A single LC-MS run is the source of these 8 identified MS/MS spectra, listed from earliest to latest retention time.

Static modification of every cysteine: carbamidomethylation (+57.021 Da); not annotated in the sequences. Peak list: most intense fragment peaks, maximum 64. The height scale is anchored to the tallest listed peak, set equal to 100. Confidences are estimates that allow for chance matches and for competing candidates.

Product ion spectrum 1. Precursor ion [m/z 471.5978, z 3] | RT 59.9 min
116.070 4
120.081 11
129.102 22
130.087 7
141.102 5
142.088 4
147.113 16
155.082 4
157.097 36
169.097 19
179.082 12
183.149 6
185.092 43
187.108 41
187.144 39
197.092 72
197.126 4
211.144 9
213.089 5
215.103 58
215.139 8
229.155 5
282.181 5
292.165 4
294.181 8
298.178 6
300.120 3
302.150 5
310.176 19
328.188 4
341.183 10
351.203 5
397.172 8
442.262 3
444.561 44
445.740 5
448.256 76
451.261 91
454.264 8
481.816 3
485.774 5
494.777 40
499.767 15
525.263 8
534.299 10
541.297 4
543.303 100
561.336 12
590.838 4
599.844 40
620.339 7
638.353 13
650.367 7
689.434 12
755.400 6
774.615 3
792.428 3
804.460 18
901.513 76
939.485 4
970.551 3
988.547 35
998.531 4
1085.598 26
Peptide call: [Acetyl]-ATLPSPDKLPGFK
Estimated probability: 99%
Close rivals: -
Chemical formula: C66H105N15O19
Error: +0.3 ppm
From protein: Ubiquitin-like modifier-activating enzyme 1 (UBA1, P22314)
Measured neutral mass: 1411.772 Da
Order taken from the database: none
Assignments:
| m/z | ion |
|---|---|
| 120.081 | F immonium |
| 129.102 | y1-H2O |
| 130.087 | y1-NH3 |
| 147.113 | y1 |
| 155.082 | int(PG) |
| 157.097 | int(PS-CO) |
| 183.149 | int(LP-CO) |
| 185.092 | int(PS) |
| 187.108 | a2 |
| 187.144 | int(TL-CO) |
| 197.092 | b2-H2O |
| 197.126 | int(TL-H2O) |
| 211.144 | int(LP) |
| 213.089 | int(PD) |
| 215.103 | b2 |
| 215.139 | int(TL) |
| 294.181 | y2 |
| 298.178 | int(LPS) |
| 300.120 | int(SPD) |
| 302.150 | int(PGF) |
| 310.176 | b3-H2O |
| 328.188 | b3 |
| 341.183 | int(PDK) |
| 351.203 | y3 |
| 397.172 | int(PSPD) |
| 448.256 | y4 |
| 451.261 | y8 2+ |
| 454.264 | int(PDKL) |
| 485.774 | y9-H2O 2+ |
| 494.777 | y9 2+ |
| 525.263 | int(PSPDK) |
| 534.299 | y10-H2O 2+ |
| 543.303 | y10 2+ |
| 561.336 | y5 |
| 590.838 | y11-H2O 2+ |
| 599.844 | y11 2+ |
| 638.353 | int(PSPDKL) |
| 650.367 | y12 2+ |
| 689.434 | y6 |
| 804.460 | y7 |
| 901.513 | y8 |
| 988.547 | y9 |
| 1085.598 | y10 |

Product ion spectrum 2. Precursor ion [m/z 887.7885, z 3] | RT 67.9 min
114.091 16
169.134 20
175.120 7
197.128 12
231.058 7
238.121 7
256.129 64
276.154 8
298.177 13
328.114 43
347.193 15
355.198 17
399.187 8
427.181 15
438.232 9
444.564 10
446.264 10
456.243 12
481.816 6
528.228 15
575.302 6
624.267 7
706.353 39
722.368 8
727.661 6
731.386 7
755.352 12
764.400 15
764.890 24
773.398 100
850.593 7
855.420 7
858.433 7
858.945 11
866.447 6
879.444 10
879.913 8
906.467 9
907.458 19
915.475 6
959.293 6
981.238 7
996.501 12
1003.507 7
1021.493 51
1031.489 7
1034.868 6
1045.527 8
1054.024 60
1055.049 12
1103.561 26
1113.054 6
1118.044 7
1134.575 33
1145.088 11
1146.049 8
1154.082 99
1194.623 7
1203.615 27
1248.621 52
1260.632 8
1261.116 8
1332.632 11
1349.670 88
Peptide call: [Acetyl]-VNVTVDYIRPASPATETVPAFSER
Estimated probability: 90%
Close rivals: -
Chemical formula: C118H185N31O39
Error: -0.3 ppm
From protein: Staphylococcal nuclease domain-containing protein 1 (SND1, Q7KZF4)
Measured neutral mass: 2660.344 Da
Order taken from the database: Y7-I8, R9-E16, T17-V18, P19-E23
Assignments:
| m/z | ion |
|---|---|
| 114.091 | a1 |
| 175.120 | y1 |
| 238.121 | b2-H2O |
| 256.129 | b2 |
| 298.177 | int(TVP) |
| 355.198 | b3 |
| 399.187 | int(PATE) |
| 438.232 | b4-H2O |
| 456.243 | b4 |
| 706.353 | y6 |
| 858.433 | y16 2+ |
| 906.467 | y8 |
| 996.501 | y18 2+ |
| 1045.527 | y19-NH3 2+ |
| 1054.024 | y19 2+ |
| 1103.561 | y20 2+ |
| 1145.088 | y21-H2O 2+ |
| 1154.082 | y21 2+ |
| 1194.623 | y22-H2O 2+ |
| 1203.615 | y22 2+ |
| 1260.632 | y23 2+ |

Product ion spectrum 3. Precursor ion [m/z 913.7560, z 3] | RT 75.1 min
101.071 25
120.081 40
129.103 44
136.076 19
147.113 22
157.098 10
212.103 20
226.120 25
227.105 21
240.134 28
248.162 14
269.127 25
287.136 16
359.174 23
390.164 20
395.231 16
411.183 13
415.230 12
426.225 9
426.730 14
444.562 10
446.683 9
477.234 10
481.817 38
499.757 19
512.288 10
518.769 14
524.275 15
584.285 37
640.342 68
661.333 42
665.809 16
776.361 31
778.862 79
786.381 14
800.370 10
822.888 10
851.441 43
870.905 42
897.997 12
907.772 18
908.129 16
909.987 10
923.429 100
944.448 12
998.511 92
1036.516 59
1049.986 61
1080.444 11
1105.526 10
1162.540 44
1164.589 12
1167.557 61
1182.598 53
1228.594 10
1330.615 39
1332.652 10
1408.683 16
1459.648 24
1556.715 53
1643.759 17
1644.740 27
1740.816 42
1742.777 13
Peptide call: ASQKPQPNFPSPEYMIFDHEFTK at M+1
Estimated probability: 90%
Close rivals: -
Chemical formula: C126H180N30O37S
From protein: General vesicular transport factor p115 (USO1, O60763)
Measured neutral mass: 2738.246 Da (M+1 peak)
Order taken from the database: A1-Q3, P7-N8
Assignments:
| m/z | ion |
|---|---|
| 101.071 | Q immonium |
| 120.081 | F immonium |
| 129.103 | y1-H2O |
| 136.076 | Y immonium |
| 147.113 | y1 |
| 212.103 | int(PN) |
| 226.120 | int(PQ) |
| 227.105 | int(PE) |
| 248.162 | y2 |
| 269.127 | b3-H2O |
| 287.136 | b3 |
| 359.174 | int(PNF) |
| 395.231 | y3 |
| 415.230 | b4 |
| 426.225 | b8 2+ |
| 426.730 | b8 2+ isotope |
| 499.757 | b9 2+ |
| 512.288 | b5 |
| 524.275 | y4 |
| 584.285 | y9 2+ |
| 640.342 | b6 |
| 661.333 | y5 |
| 665.809 | y10 2+ |
| 776.361 | y6 |
| 778.862 | y12 2+ |
| 786.381 | b14 2+ |
| 851.441 | b8 |
| 870.905 | y14 2+ |
| 907.772 | precursor-NH3 3+ |
| 923.429 | y7 |
| 944.448 | y15 2+ |
| 998.511 | b9 |
| 1036.516 | y8 |
| 1049.986 | y17 2+ |
| 1162.540 | y19 2+ |
| 1164.589 | b11-H2O |
| 1167.557 | y9 |
| 1182.598 | b11 |
| 1330.615 | y10 |
| 1408.683 | b13 |
| 1459.648 | y11 |
| 1556.715 | y12 |
| 1643.759 | y13 |
| 1740.816 | y14 |

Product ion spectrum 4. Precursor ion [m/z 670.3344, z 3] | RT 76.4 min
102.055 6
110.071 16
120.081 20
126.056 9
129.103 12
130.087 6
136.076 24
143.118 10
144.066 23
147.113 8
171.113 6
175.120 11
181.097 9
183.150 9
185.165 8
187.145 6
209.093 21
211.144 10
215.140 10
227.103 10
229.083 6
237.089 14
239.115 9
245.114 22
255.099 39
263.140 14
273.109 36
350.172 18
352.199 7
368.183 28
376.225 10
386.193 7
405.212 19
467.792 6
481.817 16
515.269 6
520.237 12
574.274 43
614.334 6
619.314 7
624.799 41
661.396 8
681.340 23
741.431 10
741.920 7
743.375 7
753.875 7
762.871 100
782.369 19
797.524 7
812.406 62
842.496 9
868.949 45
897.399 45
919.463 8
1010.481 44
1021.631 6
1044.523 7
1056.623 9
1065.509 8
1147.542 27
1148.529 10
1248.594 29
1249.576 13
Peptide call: [Acetyl]-ETLVYLTHLDYVDTER
Estimated probability: 99%
Close rivals: -
Chemical formula: C90H137N21O31
Error: +1.2 ppm
From protein: Exportin-1 (XPO1, O14980)
Measured neutral mass: 2007.981 Da
Order taken from the database: E1-T2, Y11-V12, T14-E15
Assignments:
| m/z | ion |
|---|---|
| 102.055 | E immonium |
| 110.071 | H immonium |
| 136.076 | Y immonium |
| 144.066 | a1 |
| 175.120 | y1 |
| 187.145 | int(TL-CO) |
| 215.140 | int(TL) |
| 239.115 | int(TH) |
| 245.114 | a2 |
| 255.099 | b2-H2O |
| 263.140 | int(VY) |
| 273.109 | b2 |
| 352.199 | int(LTH) |
| 368.183 | b3-H2O |
| 376.225 | int(LVY) |
| 386.193 | b3 |
| 405.212 | y3 |
| 520.237 | y4 |
| 574.274 | y9 2+ |
| 624.799 | y10 2+ |
| 681.340 | y11 2+ |
| 762.871 | y12 2+ |
| 782.369 | y6 |
| 812.406 | y13 2+ |
| 868.949 | y14 2+ |
| 897.399 | y7 |
| 1010.481 | y8 |
| 1147.542 | y9 |
| 1248.594 | y10 |

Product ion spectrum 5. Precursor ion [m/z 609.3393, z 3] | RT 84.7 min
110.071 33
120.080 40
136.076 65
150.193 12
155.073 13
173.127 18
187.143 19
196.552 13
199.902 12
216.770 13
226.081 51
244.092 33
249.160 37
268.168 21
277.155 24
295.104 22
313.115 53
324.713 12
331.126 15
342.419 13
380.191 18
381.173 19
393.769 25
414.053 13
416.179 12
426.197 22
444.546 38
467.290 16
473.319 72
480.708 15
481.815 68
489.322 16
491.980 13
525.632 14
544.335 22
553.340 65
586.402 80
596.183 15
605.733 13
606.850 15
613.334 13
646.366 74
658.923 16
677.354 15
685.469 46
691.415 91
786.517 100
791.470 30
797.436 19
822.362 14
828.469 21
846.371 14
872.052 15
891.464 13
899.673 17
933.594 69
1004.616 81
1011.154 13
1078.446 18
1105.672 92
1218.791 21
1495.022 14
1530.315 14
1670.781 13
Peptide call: ENSLYLTAFTVIGIRK at M+1
Estimated probability: 90%
Close rivals: -
Chemical formula: C84H137N21O24
From protein: Complement C5 (C5, P01031)
Measured neutral mass: 1824.996 Da (M+1 peak)
Order taken from the database: E1-N2, Y5-L6, G13-K16
Assignments:
| m/z | ion |
|---|---|
| 120.080 | F immonium |
| 136.076 | Y immonium |
| 226.081 | b2-H2O |
| 244.092 | b2 |
| 249.160 | int(LY-CO) |
| 277.155 | int(LY) |
| 313.115 | b3-H2O |
| 331.126 | b3 |
| 393.769 | y7 2+ |
| 426.197 | b4-H2O |
| 467.290 | y8 2+ |
| 473.319 | y4 |
| 544.335 | y10-H2O 2+ |
| 553.340 | y10 2+ |
| 586.402 | y5 |
| 685.469 | y6 |
| 691.415 | y12 2+ |
| 786.517 | y7 |
| 791.470 | y14 2+ |
| 933.594 | y8 |
| 1004.616 | y9 |
| 1105.672 | y10 |

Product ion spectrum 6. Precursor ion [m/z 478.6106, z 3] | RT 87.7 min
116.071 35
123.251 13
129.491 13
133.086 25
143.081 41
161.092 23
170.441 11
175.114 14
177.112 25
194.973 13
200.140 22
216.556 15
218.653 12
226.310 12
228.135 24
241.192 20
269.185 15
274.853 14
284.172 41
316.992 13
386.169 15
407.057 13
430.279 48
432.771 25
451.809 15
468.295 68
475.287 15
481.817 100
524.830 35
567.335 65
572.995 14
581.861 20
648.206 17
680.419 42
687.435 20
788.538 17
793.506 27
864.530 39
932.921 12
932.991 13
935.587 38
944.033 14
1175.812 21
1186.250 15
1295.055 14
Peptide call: [Acetyl]-TQNLAALLHAIAR
Estimated probability: 99%
Close rivals: -
Chemical formula: C63H108N20O18
Error: -3.5 ppm
From protein: Endoplasmic reticulum aminopeptidase 2 (ERAP2, Q6P179)
Measured neutral mass: 1432.810 Da
Order taken from the database: T1-Q2, A10-R13
Assignments:
| m/z | ion |
|---|---|
| 116.071 | a1 |
| 143.081 | int(AA) |
| 200.140 | int(NL-CO) |
| 228.135 | int(NL) |
| 284.172 | y5 2+ |
| 386.169 | b3 |
| 430.279 | y4 |
| 432.771 | y8 2+ |
| 468.295 | y9 2+ |
| 524.830 | y10 2+ |
| 567.335 | y5 |
| 581.861 | y11 2+ |
| 680.419 | y6 |
| 793.506 | y7 |
| 864.530 | y8 |
| 935.587 | y9 |

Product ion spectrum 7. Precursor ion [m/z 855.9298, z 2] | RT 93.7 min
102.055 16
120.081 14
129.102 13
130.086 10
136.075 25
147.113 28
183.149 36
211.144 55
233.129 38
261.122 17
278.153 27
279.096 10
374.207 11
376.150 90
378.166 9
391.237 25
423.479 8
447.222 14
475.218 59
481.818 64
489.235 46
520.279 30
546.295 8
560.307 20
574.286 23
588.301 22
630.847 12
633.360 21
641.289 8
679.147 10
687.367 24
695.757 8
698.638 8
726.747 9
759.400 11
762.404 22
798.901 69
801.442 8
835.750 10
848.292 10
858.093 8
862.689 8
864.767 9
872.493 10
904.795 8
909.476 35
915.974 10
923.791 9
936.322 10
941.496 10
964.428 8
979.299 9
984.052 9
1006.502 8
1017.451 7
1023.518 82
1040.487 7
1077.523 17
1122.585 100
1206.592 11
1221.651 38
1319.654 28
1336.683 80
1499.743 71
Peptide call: LPYDVVNFEIELMK at M+1
Estimated probability: 90%
Close rivals: -
Chemical formula: C80H124N16O23S
From protein: Dihydropyrimidine dehydrogenase [NADP(+)] (DPYD, Q12882)
Measured neutral mass: 1709.845 Da (M+1 peak)
Order taken from the database: none
Assignments:
| m/z | ion |
|---|---|
| 102.055 | E immonium |
| 120.081 | F immonium |
| 129.102 | y1-H2O |
| 130.086 | y1-NH3 |
| 136.075 | Y immonium |
| 147.113 | y1 |
| 183.149 | a2 |
| 211.144 | b2 |
| 233.129 | int(PY-CO) |
| 261.122 | int(PY) |
| 278.153 | y2 |
| 279.096 | int(YD) |
| 374.207 | b3 |
| 376.150 | int(PYD) |
| 378.166 | int(YDV) |
| 391.237 | y3 |
| 475.218 | int(PYDV) |
| 489.235 | b4 |
| 520.279 | y4 |
| 560.307 | a5 |
| 574.286 | int(PYDVV) |
| 588.301 | b5 |
| 633.360 | y5 |
| 687.367 | b6 |
| 762.404 | y6 |
| 798.901 | y13 2+ |
| 909.476 | y7 |
| 1023.518 | y8 |
| 1077.523 | b9 |
| 1122.585 | y9 |
| 1221.651 | y10 |
| 1319.654 | b11 |
| 1336.683 | y11 |
| 1499.743 | y12 |

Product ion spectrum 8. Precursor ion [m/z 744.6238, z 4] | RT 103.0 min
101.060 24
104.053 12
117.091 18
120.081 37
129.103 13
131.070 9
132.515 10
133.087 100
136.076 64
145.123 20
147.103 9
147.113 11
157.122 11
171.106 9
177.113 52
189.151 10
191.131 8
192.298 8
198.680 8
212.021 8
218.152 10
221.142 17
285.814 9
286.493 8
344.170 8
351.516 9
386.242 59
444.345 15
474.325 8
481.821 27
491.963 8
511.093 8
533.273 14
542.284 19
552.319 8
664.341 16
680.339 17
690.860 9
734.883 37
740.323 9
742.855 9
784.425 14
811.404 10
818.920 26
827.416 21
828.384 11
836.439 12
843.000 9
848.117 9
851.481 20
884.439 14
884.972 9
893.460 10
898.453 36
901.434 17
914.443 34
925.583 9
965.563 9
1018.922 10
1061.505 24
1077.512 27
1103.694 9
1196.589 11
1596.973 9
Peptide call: TEHKLEITMLSQGVSMLYSFFM[Oxidation]PAAK
Estimated probability: 90%
Close rivals: -
Chemical formula: C134H211N31O39S3
Error: +0.6 ppm
From protein: Ubiquitin-like modifier-activating enzyme 1 (UBA1, P22314)
Measured neutral mass: 2974.466 Da
Order taken from the database: T1-I7, T8-M9, L10-G13, S15-M16, P23-A24
Assignments:
| m/z | ion |
|---|---|
| 104.053 | M immonium |
| 120.081 | F immonium |
| 129.103 | y1-H2O |
| 136.076 | Y immonium |
| 147.113 | y1 |
| 218.152 | y2 |
| 386.242 | y4 |
| 533.273 | y5 |
| 542.284 | b9 2+ |
| 680.339 | y6 |
| 734.883 | b13 2+ |
| 784.425 | b14 2+ |
| 818.920 | b15-H2O 2+ |
| 827.416 | y7 |
| 851.481 | b7 |
| 884.439 | b16-H2O 2+ |
| 893.460 | b16 2+ |
| 914.443 | y8 |
| 1077.512 | y9 |

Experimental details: Sample organism: Homo sapiens. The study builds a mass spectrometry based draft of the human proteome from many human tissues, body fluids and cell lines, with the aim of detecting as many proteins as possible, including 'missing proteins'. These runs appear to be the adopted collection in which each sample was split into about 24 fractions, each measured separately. Cleaved with trypsin. Note that fragmentation was by HCD.